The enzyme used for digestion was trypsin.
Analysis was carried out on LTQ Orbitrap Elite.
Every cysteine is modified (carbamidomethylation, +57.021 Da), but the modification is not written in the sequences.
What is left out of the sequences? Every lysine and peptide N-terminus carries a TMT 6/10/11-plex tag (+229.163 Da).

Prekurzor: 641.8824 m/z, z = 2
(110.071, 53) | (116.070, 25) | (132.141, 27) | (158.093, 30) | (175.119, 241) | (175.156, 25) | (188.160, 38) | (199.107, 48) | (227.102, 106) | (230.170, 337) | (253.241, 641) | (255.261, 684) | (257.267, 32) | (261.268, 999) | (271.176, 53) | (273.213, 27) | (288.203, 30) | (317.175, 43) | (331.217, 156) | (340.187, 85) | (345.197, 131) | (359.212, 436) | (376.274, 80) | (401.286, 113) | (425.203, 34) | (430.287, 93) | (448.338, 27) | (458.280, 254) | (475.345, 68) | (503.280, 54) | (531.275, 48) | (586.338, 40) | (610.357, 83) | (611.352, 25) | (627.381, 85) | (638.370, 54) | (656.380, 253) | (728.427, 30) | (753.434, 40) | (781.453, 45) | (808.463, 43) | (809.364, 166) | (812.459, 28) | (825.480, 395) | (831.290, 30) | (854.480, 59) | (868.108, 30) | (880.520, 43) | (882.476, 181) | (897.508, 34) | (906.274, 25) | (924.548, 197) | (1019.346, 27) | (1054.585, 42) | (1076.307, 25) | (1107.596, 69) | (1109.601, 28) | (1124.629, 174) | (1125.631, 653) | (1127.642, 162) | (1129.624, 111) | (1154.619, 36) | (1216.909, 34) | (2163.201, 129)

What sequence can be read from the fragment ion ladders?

The neutral mass calculated from the precursor m/z 641.8824 and charge 2+ is 1281.750 Da.

The y ladder begins at 19.018 (water plus a proton) and is read from the C-terminus:
y1 175.119: +156.101 = R
y2 288.203: +113.084 = L/I
y3 401.286: +113.083 = L/I
y5 627.381: +226.095 = a gap that fits E + P (order open)
y6 728.427: +101.046 = T
y7 825.480: +97.053 = P
y8 924.548: +99.068 = V
Final y -> MH+: 358.21 = E with the terminal +229.16

From a start of one proton (1.007), the b ions read from the N-terminal end:
b1 359.212: +358.205 = E with the terminal +229.16
b2 458.280: +99.068 = V
b4 656.380: +198.100 = a gap that fits P + T (order open)
b5 753.434: +97.054 = P
b6 882.476: +129.042 = E
What is left from the last b ion to MH+ less water: 382.27 = unidentified residues

matched_peptide = EVPTPELLR; calculated_mass = 1281.750 Da. These steps cannot tell L from I.

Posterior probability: 99%
Fragment assignments:
m/z 158.093: y1-NH3
m/z 175.119: y1
m/z 230.170: tag ion
m/z 271.176: y2-NH3
m/z 288.203: y2
m/z 331.217: a1
m/z 340.187: internal-PEL
m/z 359.212: b1
m/z 401.286: y3
m/z 425.203: internal-PTPE
m/z 430.287: a2
m/z 458.280: b2
m/z 610.357: y5-NH3
m/z 627.381: y5
m/z 638.370: b4-H2O
m/z 656.380: b4
m/z 728.427: y6
m/z 753.434: b5
m/z 825.480: y7
m/z 854.480: a6
m/z 882.476: b6
m/z 924.548: y8